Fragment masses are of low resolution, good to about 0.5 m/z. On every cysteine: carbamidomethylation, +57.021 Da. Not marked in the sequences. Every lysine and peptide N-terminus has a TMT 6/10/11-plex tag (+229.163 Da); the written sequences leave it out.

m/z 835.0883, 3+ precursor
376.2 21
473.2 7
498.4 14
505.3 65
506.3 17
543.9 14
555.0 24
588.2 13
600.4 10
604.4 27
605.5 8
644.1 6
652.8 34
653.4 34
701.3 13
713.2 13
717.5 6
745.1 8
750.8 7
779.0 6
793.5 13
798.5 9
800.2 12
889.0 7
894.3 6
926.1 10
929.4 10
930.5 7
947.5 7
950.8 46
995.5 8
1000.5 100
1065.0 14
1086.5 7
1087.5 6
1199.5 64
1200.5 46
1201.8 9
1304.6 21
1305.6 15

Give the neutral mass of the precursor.
Neutral mass: 2502.243 Da; formula: (m/z − 1.00728) × 3.

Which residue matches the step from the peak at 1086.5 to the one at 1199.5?
The distance between the peaks is 113.0, which fits the residue mass of leucine or isoleucine (L/I), 113.1.

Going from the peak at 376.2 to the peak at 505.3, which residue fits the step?
Between the peaks lies a gap of 129.1, matching glutamate (E), for which the residue mass is 129.0.

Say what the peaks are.
y1	376.2
y2	505.3
y4	717.5
y6	947.5
y9	1304.6
y9 2+	652.8
b4	798.5
b6	1086.5
b6 2+	543.9
b7	1199.5
b7 2+	600.4
b9 2+	713.2
b10 2+	779.0
b13 2+	950.8
b15 2+	1065.0
y6-H2O	929.4
y3 or y8 2+	604.4
y2 isotope	506.3
y6-H2O isotope	930.5
b7 isotope	1200.5
y9 isotope	1305.6

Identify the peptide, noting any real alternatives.
YYLEQCIPEMDDLVEK
Estimated confidence: 0.99
Competing matches: -

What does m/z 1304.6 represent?
Ion y9 is the peak at m/z 1304.6: the last 9 residues (PEMDDLVEK), charge 1+.

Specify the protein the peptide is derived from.
U3 small nucleolar RNA-associated protein 6 (UTP6, Q02354), residues 6 to 21.